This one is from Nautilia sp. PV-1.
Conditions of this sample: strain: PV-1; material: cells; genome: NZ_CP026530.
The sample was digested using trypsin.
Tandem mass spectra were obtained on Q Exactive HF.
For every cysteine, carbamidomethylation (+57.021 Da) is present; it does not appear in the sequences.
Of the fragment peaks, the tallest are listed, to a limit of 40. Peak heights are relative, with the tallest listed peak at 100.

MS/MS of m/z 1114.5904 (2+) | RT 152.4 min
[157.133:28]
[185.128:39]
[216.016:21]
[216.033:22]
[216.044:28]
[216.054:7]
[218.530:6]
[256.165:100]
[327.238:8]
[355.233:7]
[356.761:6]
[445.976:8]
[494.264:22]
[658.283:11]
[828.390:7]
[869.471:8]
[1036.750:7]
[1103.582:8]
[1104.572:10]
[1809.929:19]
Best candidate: AIAVPSQDMVLGIYYISLM[Oxidation]K
ID confidence: strong
Modifications: oxidation on M19
Formula: C102H166N22O29S2
Monoisotopic mass: 2227.1632 Da
Error: +1.3 ppm
Intensity explained: 62%
Cleavages seen: 5 of 19
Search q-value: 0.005
Residues the ladder does not order: A1-I2, P5-L11, G12-I16, S17-K20
Matched peaks: 256.165 = b3; 185.128 = b2; 157.133 = a2; 494.264 = y4; 658.283 = int PSQDMV; 1103.582 = y9; 327.238 = a4; 869.471 = y7-CH4SO; 355.233 = b4